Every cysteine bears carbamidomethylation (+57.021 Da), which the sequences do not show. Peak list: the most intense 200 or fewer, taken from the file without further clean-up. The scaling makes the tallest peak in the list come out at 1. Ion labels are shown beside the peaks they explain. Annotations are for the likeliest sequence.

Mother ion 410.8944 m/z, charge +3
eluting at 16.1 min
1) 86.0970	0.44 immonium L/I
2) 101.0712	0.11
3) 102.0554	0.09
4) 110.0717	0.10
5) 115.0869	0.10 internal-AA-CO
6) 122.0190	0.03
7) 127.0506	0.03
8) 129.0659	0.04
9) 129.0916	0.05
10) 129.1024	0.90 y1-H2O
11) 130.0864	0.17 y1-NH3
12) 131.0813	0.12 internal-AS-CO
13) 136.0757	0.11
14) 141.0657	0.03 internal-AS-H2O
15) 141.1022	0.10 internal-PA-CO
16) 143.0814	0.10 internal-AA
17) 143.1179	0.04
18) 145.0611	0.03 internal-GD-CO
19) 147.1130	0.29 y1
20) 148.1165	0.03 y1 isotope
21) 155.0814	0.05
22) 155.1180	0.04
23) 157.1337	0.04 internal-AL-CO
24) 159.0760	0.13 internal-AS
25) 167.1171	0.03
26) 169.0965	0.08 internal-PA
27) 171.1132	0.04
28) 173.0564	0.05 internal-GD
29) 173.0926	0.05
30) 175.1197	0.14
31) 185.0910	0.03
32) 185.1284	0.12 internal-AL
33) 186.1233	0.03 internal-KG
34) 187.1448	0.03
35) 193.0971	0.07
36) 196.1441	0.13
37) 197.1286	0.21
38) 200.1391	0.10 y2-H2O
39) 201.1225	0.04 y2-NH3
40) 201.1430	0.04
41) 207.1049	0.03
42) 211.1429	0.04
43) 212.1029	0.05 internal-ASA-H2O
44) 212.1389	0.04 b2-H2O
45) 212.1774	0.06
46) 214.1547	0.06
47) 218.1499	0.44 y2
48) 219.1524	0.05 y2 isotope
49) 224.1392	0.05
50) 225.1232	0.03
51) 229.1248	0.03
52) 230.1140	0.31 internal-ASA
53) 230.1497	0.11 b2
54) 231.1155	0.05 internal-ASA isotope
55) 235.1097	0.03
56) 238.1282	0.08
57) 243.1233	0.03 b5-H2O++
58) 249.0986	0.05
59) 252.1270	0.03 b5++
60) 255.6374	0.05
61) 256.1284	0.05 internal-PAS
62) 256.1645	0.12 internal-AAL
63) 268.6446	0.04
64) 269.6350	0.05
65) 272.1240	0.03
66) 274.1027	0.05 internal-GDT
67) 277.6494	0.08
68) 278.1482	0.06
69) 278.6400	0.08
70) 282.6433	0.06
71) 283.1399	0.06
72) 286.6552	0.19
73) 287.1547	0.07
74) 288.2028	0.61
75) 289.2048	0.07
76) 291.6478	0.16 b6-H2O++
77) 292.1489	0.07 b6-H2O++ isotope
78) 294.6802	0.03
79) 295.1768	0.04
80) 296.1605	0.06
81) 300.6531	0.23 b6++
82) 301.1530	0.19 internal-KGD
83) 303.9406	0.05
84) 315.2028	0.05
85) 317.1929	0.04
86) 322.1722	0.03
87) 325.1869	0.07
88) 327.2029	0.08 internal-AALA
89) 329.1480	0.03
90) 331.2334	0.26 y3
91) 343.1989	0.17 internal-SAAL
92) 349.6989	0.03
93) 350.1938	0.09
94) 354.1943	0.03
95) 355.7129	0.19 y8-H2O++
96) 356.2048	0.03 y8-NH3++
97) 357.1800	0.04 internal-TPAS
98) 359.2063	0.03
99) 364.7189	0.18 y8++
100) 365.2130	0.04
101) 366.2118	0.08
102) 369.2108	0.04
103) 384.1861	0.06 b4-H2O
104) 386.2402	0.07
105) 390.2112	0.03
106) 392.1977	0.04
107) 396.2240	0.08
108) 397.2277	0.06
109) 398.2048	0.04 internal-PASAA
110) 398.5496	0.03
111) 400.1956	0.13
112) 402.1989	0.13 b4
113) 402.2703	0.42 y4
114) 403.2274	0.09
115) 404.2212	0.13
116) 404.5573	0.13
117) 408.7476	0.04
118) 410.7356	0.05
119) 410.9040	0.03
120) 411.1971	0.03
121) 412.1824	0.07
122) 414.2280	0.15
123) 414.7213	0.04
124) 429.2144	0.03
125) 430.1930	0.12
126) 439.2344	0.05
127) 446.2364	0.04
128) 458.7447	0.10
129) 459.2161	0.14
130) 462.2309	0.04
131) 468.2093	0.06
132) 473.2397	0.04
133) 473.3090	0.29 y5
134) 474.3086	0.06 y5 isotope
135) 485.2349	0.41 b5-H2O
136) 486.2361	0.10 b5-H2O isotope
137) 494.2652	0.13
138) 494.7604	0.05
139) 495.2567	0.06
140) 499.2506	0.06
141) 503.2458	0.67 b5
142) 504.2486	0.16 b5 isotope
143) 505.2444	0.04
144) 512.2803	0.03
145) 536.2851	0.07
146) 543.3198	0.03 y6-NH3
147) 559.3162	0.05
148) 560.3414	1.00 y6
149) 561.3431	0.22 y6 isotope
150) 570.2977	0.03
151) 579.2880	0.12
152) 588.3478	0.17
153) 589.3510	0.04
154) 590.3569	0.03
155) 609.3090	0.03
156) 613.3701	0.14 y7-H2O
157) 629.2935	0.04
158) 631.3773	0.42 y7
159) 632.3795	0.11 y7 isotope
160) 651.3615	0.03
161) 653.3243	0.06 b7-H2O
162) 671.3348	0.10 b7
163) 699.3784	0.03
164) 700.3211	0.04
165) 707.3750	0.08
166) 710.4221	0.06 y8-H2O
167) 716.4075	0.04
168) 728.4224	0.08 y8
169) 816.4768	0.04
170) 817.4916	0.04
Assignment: TKGDTPASAALAK - almost certain
PTMs: none; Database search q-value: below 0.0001; Measured neutral mass: 1229.661 Da; Order not fixed by the main ion series: T1-K2, G3-D4

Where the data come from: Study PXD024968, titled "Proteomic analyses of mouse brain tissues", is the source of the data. Biological source: Mus musculus. Peptides were produced with trypsin as the protease. Which instrument and fragmentation? Q Exactive HF and HCD.